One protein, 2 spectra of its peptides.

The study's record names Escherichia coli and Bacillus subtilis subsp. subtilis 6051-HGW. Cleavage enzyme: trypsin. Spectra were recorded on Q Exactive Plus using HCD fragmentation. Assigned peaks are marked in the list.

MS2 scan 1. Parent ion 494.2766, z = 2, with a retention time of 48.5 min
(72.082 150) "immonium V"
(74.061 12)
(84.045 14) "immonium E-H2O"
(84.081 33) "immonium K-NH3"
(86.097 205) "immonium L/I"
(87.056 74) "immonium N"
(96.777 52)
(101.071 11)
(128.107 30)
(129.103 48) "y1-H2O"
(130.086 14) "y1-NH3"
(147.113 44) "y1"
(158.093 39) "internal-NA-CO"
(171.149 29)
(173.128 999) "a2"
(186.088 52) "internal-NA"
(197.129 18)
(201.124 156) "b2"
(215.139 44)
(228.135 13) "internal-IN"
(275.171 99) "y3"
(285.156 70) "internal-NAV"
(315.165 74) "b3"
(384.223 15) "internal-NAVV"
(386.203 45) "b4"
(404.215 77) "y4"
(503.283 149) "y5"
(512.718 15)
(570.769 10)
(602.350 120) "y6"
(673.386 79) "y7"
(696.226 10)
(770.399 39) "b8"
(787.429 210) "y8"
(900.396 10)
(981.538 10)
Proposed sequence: SINAVVEGAK - 99%

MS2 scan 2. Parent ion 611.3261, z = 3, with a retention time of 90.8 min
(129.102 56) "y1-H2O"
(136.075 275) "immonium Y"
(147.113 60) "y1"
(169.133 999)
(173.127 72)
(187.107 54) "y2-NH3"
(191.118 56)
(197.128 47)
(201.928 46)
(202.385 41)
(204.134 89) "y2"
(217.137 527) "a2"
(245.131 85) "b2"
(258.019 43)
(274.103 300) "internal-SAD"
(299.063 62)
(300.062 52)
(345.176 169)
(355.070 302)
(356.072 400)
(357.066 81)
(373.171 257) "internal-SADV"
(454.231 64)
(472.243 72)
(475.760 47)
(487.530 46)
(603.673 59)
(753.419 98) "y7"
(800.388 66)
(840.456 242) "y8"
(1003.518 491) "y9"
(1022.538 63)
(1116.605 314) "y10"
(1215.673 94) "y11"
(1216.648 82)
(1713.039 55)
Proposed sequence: LMSADVVLYSGLHLEGK - 99%

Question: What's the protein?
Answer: Manganese-binding lipoprotein MntA (mntA, O34385, Bacillus subtilis).

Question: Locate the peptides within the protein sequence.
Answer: LMSADVVLYSGLHLEGK (78-94), SINAVVEGAK (254-263).

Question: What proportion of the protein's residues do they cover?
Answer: 27 of 306 residues; coverage 9%.